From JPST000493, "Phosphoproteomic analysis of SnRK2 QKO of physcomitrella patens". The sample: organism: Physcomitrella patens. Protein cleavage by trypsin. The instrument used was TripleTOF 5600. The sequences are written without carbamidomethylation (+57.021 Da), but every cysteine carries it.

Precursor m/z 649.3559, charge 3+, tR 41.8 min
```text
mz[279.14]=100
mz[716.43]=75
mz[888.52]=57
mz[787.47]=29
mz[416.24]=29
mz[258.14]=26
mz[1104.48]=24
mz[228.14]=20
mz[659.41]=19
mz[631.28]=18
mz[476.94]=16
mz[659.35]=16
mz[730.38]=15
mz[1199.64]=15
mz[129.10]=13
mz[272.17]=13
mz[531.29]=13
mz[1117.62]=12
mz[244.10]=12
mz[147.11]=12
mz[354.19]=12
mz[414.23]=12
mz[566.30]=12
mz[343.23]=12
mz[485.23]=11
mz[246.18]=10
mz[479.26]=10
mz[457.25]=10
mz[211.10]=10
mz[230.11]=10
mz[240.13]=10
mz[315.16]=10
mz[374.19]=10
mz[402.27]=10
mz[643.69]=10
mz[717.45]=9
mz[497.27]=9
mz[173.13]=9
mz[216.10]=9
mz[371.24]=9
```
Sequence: VQSVTSQVTQTAGSAVGVVK (confidence 99%)
Modified residues: none
Chemical formula: C82H144N24O30
Error: -1.1 ppm
Explained intensity: 52%
Observed mass: 1945.046 Da
Ion assignments: y1 147.11; y2 246.18; y3²⁺ 173.13; y4 402.27; y7 659.41; y8 716.43; y9 787.47; y10 888.52; y12 1117.62; b2 228.14; b3 315.16; b4 414.23; b7 730.38; y1-H2O 129.10; y13-NH3 1199.64; b2-NH3 211.10; b5-H2O 497.27; prec-NH3³⁺ 643.69; int(SAV-H2O) 240.13; int(SAV) 258.14